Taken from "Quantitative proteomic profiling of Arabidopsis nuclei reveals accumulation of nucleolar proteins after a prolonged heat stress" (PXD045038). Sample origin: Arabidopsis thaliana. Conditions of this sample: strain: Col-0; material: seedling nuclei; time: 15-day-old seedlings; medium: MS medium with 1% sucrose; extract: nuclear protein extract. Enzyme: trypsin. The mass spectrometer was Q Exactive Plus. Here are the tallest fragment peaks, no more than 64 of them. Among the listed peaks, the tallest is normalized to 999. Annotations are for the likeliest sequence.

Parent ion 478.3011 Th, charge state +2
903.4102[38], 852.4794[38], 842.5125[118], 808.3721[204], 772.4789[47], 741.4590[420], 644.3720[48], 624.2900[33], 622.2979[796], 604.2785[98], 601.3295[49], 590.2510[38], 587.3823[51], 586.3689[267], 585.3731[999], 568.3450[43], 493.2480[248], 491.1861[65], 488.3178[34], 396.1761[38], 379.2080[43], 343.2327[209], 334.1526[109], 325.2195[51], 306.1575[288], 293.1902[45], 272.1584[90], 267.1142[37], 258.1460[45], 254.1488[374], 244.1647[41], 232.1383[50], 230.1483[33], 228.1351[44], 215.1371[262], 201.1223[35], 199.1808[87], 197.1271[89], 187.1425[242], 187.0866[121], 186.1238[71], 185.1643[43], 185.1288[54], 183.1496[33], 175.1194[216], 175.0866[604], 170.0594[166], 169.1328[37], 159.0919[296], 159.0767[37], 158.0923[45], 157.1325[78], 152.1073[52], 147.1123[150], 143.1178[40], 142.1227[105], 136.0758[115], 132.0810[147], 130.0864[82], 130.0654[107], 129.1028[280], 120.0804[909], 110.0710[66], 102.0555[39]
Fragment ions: 158.0923 y1-NH3, 175.1194 y1, 187.1425 a2, 197.1271 b2-H2O, 215.1371 b2, 244.1647 a3, 254.1488 b3-H2O, 258.1460 int TGV, 272.1584 b3, 293.1902 y5(2+), 488.3178 y4, 568.3450 y5-NH3, 585.3731 y5, 741.4590 y7, 842.5125 y8
ID: LTGVPTLVR (very high)
Modifications: none | Theoretical neutral mass: 954.5862 Da | Matched intensity: 31% | Backbone bonds with an ion: 6 of 8